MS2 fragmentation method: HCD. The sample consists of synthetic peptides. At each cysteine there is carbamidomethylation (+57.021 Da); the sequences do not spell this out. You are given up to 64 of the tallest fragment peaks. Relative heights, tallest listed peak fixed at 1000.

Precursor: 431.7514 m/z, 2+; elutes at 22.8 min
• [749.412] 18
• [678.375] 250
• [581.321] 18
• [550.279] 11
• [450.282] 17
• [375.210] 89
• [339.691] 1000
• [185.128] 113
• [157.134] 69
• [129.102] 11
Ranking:
1. IAPMFRK (confidence 0.99)
Mods: none
Calculated mass: 861.4895 Da
Error: -1.4 ppm
Intensity explained: 99%
Precursor neutral mass: 861.488 Da
Assigned peaks:
• [749.412] 18 <y_6>
• [678.375] 250 <y_5>
• [581.321] 18 <y_4>
• [550.279] 11 <?>
• [450.282] 17 <y_3>
• [375.210] 89 <y_6 2+>
• [339.691] 1000 <y_5 2+>
• [185.128] 113 <b_2>
• [157.134] 69 <a_2>
• [129.102] 11 <y_1-H2O>